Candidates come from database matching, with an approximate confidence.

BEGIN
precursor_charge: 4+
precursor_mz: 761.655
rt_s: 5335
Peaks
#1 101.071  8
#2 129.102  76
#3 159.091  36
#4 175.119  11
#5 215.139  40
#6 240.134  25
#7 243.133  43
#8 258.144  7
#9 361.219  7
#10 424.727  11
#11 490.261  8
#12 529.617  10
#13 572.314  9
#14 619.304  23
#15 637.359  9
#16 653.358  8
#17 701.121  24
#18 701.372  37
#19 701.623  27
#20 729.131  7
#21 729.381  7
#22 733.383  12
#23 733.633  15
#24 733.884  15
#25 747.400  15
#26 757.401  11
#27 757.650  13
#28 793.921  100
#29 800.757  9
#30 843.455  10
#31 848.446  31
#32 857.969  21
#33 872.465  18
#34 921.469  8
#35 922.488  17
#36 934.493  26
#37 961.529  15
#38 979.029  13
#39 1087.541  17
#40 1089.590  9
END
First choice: IEWSKNETVIEKPTDALQITKEEVSR
Confidence: near certain, 99%
PTMs: none
Chemical formula: C133H219N35O46
Calculated mass: 3042.5873 Da
Share of listed intensity explained: 89%
Cleavages seen: 19 of 25
Source protein: Titin (TTN, Q8WZ42)
Species: Homo sapiens
Residues whose order the peaks leave open: N6-V9, P13-D15, V24-S25
Marked peaks: y14^2 at 793.921, b2 at 243.133, a2 at 215.139, y24^4 iso1 at 701.372, imm(W) at 159.091, y7 at 848.446, y24^4 iso2 at 701.623, y24^3 at 934.493, internal EK-18 at 240.134, y24^4 at 701.121, y5 at 619.304, y15^2 at 857.969, y23^3 at 872.465, y16^2 at 922.488, b9 at 1087.541, y6 at 747.400, y25^4 iso2 at 733.884, y25^4 iso1 at 733.633, y8 at 961.529, prec-17^4 iso1 at 757.650, y17^2 at 979.029, y25^4 at 733.383, y1 at 175.119, prec-17^4 at 757.401, y7^2 at 424.727, y22^3 at 843.455, y14^3 at 529.617, y9 at 1089.590, y21^3 at 800.757, y11^2 at 637.359, y15^3 at 572.314, y4 at 490.261, imm(Q) at 101.071, b16^2 at 921.469, b12^2 at 729.381, y3 at 361.219, internal EK at 258.144

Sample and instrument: The biological material was derived from Homo sapiens. Recorded for this sample: method: strong cation exchange fractionation; extract: strong cation exchange peptide fraction; fraction: SCX fraction X. Peptides were generated by digestion with trypsin. MS/MS fragmentation: HCD.